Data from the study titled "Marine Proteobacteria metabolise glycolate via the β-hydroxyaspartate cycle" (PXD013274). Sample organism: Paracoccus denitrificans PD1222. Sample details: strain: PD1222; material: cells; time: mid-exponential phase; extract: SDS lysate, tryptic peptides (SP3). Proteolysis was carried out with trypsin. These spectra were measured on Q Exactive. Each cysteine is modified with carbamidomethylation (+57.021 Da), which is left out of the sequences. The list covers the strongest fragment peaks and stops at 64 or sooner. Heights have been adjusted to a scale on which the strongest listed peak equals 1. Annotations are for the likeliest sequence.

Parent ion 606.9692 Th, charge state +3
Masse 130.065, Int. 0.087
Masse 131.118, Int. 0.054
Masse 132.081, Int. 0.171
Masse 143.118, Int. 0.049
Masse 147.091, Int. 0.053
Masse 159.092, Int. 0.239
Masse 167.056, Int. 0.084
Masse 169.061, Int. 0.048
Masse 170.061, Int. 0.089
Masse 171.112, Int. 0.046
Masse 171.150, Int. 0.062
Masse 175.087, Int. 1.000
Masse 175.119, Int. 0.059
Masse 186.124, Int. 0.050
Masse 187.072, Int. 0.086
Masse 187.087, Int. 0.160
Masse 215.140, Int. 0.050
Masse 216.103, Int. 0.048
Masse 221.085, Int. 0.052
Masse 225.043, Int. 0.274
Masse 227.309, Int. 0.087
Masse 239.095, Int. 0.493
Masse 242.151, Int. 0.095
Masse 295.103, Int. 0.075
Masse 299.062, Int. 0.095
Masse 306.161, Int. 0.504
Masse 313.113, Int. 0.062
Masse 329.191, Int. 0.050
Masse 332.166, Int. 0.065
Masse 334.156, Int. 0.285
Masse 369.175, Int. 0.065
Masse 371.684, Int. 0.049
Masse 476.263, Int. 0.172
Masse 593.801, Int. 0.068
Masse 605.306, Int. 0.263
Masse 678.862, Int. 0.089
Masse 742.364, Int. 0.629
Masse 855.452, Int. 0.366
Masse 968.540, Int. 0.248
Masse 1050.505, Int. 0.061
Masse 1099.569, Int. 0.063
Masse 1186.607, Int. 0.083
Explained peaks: 175.119 = y1, 329.191 = y3, 476.263 = y4, 605.306 = y5, 742.364 = y6, 371.684 = y6++, 855.452 = y7, 968.540 = y8, 1099.569 = y9, 1186.607 = y10, 593.801 = y10++, 678.862 = y12++, 334.156 = b2, 306.161 = a2, 143.118 = int GL-CO, 169.061 = int EG-H2O, 171.112 = int GL, 187.072 = int EG, 332.166 = int LSM, 159.092 = Imm-W
Best candidate: FWEGLSMLIHEFGPR
Certainty: confident, 99%
Mods: none; Molecular formula: C86H123N21O21S; Calculated monoisotopic mass: 1817.8923 Da; Species: Paracoccus denitrificans; Observed mass: 1817.886 Da; Order not fixed by the main ion series: F1-W2, G4-L5, G13-P14